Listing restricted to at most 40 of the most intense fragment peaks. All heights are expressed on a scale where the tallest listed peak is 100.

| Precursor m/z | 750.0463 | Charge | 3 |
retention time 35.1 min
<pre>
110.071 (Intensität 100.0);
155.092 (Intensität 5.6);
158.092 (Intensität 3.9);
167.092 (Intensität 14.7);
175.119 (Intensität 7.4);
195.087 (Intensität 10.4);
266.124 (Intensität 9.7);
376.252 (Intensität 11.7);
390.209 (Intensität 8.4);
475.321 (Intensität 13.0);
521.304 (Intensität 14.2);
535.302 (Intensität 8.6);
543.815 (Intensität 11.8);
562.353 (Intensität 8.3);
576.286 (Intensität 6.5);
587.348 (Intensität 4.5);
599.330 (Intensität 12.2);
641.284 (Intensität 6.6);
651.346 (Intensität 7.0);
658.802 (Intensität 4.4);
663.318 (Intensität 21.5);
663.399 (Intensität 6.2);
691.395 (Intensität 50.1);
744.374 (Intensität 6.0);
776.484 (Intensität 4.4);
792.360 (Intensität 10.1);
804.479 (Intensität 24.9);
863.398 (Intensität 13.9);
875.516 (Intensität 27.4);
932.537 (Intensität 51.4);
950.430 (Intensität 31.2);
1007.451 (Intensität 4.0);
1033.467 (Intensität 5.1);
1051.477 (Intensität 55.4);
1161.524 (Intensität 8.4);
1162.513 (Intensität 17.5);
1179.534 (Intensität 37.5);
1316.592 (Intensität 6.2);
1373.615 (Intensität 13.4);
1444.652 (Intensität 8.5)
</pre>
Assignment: (tmtpro)-AVSELAGHQTSAESWGTGR, probability 99%
Modifications: a TMTpro tag on the N-terminus
Elemental formula: C89[13C]7H151N27[15N]2O33
Monoisotopic mass: 2247.1205 Da
Intensity explained: 92%
Cleavages seen: 16 of 18
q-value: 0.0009
Protein: Large ribosomal subunit protein uL4 (RPL4, P36578)
Protein's organism: Homo sapiens
Observed mass: 2247.117 Da
Peptide ends: one end was not made by the enzyme
Residues whose order the peaks leave open: G16-G18
Peak annotations: 110.071: Imm-H | 158.092: y(1)-NH3 | 167.092: internal-GH-CO | 175.119: y(1) | 195.087: internal-GH | 266.124: internal-HQ | 376.252: b(1) | 390.209: y(4) | 475.321: b(2) | 535.302: b(8)^2 | 562.353: b(3) | 576.286: y(5) | 599.330: b(9)^2 | 658.802: y(12)^2 | 663.318: y(6) | 663.399: a(4) | 691.395: b(4) | 744.374: precursor-NH3^3 | 776.484: a(5) | 792.360: y(7) | 804.479: b(5) | 863.398: y(8) | 875.516: b(6) | 932.537: b(7) | 950.430: y(9) | 1033.467: y(10)-H2O | 1051.477: y(10) | 1161.524: y(11)-H2O | 1162.513: y(11)-NH3 | 1179.534: y(11) | 1316.592: y(12) | 1373.615: y(13) | 1444.652: y(14)

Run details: The sample material stems from Homo sapiens. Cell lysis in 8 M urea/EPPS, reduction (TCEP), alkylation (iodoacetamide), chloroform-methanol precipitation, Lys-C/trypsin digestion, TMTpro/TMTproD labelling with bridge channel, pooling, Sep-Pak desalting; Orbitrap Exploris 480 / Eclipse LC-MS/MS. Recorded for this sample: material: cells. Proteolytic enzyme: trypsin. The experiment used HCD for fragmentation.